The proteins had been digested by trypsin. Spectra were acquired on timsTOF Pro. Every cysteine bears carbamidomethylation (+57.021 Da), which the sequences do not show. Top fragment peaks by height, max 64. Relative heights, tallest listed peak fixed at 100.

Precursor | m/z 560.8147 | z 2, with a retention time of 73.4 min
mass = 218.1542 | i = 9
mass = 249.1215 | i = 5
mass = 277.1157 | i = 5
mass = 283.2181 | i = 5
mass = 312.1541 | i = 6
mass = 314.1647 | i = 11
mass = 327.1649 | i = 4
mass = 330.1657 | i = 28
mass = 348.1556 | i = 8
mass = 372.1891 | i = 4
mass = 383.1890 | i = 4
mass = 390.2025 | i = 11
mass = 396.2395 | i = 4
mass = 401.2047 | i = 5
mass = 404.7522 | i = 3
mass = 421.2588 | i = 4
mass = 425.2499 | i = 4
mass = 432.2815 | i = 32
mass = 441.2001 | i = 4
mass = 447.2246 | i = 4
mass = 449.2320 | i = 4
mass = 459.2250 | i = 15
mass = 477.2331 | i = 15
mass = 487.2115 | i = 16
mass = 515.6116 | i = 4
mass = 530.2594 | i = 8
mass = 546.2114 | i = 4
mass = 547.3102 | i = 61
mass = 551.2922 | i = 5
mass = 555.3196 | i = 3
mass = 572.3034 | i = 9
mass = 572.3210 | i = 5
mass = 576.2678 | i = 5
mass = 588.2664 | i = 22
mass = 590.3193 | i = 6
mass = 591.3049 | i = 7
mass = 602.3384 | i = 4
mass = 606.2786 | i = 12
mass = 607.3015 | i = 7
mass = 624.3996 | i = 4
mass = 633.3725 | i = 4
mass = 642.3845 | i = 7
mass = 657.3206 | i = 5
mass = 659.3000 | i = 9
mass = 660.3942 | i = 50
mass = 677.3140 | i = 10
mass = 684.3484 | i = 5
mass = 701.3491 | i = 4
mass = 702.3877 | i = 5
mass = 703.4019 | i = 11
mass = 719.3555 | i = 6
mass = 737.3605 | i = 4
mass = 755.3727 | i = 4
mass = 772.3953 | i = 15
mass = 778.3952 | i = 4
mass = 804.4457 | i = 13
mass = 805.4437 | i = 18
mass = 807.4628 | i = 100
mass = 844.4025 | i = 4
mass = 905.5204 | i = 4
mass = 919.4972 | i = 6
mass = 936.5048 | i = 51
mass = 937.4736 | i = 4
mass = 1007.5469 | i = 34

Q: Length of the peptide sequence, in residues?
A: It has 10 residues.

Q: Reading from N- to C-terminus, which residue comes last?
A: Residue: lysine (K).

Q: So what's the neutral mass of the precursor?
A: First m/z − 1.00728, then × 2: 1119.615 Da.

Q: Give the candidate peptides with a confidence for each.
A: LAEFIDTLAK (0.99)

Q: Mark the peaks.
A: 432.2815 (y4), 547.3102 (y5), 660.3942 (y6), 807.4628 (y7), 936.5048 (y8), 1007.5469 (y9), 642.3845 (y6-H2O), 772.3953 (b7-H2O), 312.1541 (int IDT-H2O), 330.1657 (int IDT), 348.1556 (int AEF), 390.2025 (int EFI), 401.2047 (int DTLA), 477.2331 (int FIDT)